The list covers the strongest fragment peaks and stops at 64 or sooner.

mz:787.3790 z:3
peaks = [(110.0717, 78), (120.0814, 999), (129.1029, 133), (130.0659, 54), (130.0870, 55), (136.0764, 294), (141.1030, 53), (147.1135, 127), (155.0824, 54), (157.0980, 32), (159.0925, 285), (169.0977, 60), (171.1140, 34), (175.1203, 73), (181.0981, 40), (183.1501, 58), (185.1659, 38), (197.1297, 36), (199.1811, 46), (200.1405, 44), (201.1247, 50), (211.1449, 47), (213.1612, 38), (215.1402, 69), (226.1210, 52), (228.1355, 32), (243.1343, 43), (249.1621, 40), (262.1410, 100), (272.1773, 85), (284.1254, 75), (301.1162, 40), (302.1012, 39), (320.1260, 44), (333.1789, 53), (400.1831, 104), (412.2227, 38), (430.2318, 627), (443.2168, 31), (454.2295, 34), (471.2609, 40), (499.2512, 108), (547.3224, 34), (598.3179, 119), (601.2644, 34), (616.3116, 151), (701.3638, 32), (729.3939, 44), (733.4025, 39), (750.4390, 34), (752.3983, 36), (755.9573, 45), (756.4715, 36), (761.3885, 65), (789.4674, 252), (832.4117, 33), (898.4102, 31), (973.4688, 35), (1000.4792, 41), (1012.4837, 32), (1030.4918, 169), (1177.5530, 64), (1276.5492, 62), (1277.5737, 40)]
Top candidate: VGDQVVYTSSFFGDELWPADK
Match confidence: highly likely, 90%
Chemical formula: C109H154N24O35
Calculated monoisotopic mass: 2359.1008 Da
Mass error: +6.1 ppm
Peak identities:
120.0814  F immonium
129.1029  a2
130.0870  y1-NH3
136.0764  Y immonium
141.1030  internal PA-CO
147.1135  y1
157.0980  b2
159.0925  W immonium
169.0977  internal PA
200.1405  internal QV-CO
215.1402  internal EL-CO
228.1355  internal QV
243.1343  internal EL
262.1410  y2
284.1254  internal PAD
301.1162  internal GDQ
302.1012  internal GDE
320.1260  internal FGD
333.1789  y3
400.1831  b4
412.2227  y4-H2O
430.2318  y4
471.2609  a5
499.2512  b5
598.3179  b6
616.3116  y5
729.3939  y6
761.3885  b7
973.4688  y8
1012.4837  y9-H2O
1030.4918  y9
1177.5530  y10

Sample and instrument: For digestion, trypsin was used. Ion dissociation was performed by HCD.